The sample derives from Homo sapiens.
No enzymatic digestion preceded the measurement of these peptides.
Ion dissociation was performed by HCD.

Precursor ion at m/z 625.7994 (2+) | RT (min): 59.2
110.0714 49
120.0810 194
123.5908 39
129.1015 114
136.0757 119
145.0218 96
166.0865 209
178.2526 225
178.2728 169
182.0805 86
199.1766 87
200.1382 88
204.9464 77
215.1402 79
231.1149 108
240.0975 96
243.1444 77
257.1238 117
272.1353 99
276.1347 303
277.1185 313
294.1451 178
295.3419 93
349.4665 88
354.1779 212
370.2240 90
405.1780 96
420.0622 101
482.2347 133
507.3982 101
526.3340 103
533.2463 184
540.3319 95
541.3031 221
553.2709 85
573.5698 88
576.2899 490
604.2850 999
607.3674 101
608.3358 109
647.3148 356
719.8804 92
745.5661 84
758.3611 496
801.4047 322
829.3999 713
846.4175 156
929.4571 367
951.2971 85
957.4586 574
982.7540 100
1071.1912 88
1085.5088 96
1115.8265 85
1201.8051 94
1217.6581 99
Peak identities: 166.0865 y1, 294.1451 y2, 647.3148 y6, 272.1353 b2, 533.2463 b4, 604.2850 b5, 758.3611 b7, 829.3999 b8, 957.4586 b9, 1085.5088 b10, 276.1347 y2-18, 277.1185 y2-17, 405.1780 y3-17, 576.2899 a5, 801.4047 a8, 929.4571 a9, 257.1238 internal-QQ, 354.1779 internal-PGAQ, 482.2347 internal-PGAQQ, 120.0810 F immonium
Ranking:
1. DRFNAPGAQQF, probability 0.99
Calculated monoisotopic mass: 1249.5840 Da
Mass error: +0.2 ppm
Explained intensity: 64%
Backbone bonds with an ion: 7 of 10
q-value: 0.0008
Residues the ladder does not order: D1-R2, F3-N4, P6-G7